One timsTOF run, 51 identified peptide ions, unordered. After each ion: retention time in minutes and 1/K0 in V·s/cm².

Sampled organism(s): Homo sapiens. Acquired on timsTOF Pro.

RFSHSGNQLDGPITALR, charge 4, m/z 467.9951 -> 1/K0 0.795, RT 41.0 min
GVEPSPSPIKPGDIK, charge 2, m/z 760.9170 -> 1/K0 1.016, RT 39.8 min
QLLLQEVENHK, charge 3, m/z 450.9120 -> 1/K0 0.764, RT 44.4 min
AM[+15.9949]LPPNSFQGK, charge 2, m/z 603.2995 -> 1/K0 0.900, RT 35.1 min
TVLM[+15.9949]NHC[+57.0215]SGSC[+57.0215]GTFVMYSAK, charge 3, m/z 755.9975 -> 1/K0 0.917, RT 45.8 min
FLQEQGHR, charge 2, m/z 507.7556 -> 1/K0 0.855, RT 13.3 min
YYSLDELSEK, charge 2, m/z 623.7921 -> 1/K0 0.942, RT 50.7 min
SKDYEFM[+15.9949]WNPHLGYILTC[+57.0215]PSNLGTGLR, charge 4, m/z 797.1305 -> 1/K0 0.943, RT 82.8 min
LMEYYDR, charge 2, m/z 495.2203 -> 1/K0 0.838, RT 34.6 min
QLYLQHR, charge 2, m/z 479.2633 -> 1/K0 0.826, RT 18.8 min
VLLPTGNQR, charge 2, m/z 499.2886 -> 1/K0 0.830, RT 33.8 min
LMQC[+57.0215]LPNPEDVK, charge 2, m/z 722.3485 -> 1/K0 0.992, RT 53.7 min
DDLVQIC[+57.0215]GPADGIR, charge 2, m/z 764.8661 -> 1/K0 1.013, RT 61.2 min
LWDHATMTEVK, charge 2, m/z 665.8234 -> 1/K0 0.962, RT 39.4 min
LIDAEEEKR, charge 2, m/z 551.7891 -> 1/K0 0.885, RT 18.9 min
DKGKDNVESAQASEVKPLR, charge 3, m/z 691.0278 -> 1/K0 0.961, RT 25.5 min
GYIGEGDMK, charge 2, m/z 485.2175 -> 1/K0 0.816, RT 30.3 min
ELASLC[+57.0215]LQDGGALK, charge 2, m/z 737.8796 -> 1/K0 1.017, RT 58.8 min
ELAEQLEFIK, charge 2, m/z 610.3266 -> 1/K0 0.930, RT 65.0 min
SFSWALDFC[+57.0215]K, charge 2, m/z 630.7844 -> 1/K0 0.912, RT 76.2 min
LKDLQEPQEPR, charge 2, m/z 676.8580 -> 1/K0 0.972, RT 28.2 min
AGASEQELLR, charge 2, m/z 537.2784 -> 1/K0 0.865, RT 30.5 min
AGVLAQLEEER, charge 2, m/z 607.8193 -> 1/K0 0.929, RT 52.1 min
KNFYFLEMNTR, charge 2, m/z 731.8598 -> 1/K0 1.013, RT 56.9 min
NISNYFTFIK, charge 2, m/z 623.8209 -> 1/K0 0.920, RT 75.3 min
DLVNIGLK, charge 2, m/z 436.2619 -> 1/K0 0.792, RT 57.9 min
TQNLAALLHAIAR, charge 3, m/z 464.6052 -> 1/K0 0.799, RT 72.6 min
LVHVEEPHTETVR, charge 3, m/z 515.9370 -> 1/K0 0.868, RT 28.7 min
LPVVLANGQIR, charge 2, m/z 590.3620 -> 1/K0 0.925, RT 55.0 min
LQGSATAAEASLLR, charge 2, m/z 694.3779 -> 1/K0 0.983, RT 48.9 min
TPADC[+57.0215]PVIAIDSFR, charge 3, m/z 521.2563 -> 1/K0 0.830, RT 68.4 min
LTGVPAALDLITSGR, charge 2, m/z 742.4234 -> 1/K0 1.002, RT 83.0 min
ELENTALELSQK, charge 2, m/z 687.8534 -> 1/K0 0.970, RT 47.4 min
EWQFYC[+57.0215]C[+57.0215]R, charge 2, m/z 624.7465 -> 1/K0 0.907, RT 50.1 min
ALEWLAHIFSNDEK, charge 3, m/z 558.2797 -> 1/K0 0.822, RT 85.4 min
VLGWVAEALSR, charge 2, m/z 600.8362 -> 1/K0 0.921, RT 74.7 min
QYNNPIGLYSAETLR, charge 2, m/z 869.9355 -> 1/K0 1.085, RT 64.9 min
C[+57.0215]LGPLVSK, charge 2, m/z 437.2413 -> 1/K0 0.810, RT 35.4 min
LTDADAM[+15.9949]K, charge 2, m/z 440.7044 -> 1/K0 0.775, RT 7.8 min
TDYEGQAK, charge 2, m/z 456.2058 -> 1/K0 0.770, RT 4.3 min
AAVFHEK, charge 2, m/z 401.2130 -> 1/K0 0.765, RT 0.5 min
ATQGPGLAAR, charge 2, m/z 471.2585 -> 1/K0 0.802, RT 20.0 min
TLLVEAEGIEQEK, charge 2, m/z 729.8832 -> 1/K0 1.006, RT 55.4 min
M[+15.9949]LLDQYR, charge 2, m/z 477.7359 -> 1/K0 0.817, RT 37.2 min
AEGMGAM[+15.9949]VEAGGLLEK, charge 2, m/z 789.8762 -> 1/K0 1.030, RT 53.0 min
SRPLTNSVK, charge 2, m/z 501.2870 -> 1/K0 0.862, RT 4.0 min
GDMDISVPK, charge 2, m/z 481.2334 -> 1/K0 0.818, RT 42.2 min
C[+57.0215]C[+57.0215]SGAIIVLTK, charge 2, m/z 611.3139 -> 1/K0 0.910, RT 48.5 min
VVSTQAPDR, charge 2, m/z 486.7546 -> 1/K0 0.795, RT 17.2 min
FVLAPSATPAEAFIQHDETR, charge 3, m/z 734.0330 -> 1/K0 0.990, RT 71.1 min
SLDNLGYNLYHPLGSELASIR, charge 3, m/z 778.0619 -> 1/K0 0.932, RT 82.9 min